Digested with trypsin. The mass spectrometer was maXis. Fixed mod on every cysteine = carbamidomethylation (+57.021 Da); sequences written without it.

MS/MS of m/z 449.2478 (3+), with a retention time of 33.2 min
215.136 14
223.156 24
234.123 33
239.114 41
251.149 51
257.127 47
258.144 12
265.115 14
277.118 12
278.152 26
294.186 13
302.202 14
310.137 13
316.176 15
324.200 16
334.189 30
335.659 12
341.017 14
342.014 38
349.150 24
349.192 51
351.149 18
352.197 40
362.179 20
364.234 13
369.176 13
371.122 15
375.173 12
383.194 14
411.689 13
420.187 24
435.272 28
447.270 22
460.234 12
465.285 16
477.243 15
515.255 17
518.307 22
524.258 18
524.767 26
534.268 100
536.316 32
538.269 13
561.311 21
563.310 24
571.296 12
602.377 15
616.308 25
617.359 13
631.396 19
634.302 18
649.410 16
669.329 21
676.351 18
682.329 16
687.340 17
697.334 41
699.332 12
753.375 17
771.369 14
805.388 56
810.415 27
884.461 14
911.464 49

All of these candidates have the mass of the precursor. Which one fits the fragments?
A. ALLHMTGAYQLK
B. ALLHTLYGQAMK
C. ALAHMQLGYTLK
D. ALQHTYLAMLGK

It is B, ALLHTLYGQAMK. How many b and y ions match? 4 for A, 11 for B, 1 for C and 1 for D.

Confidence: 0.99
Assigned peaks: 278.152 y2 | 349.192 y3 | 477.243 y4 | 534.268 y5 | 697.334 y6 | 810.415 y7 | 911.464 y8 | 524.767 y9^2+ | 435.272 b4 | 536.316 b5 | 649.410 b6 | 518.307 b5-18 | 631.396 b6-18 | 334.189 LHT-18 internal | 349.150 YGQ internal | 352.197 LHT internal | 364.234 LLH internal | 420.187 YGQA internal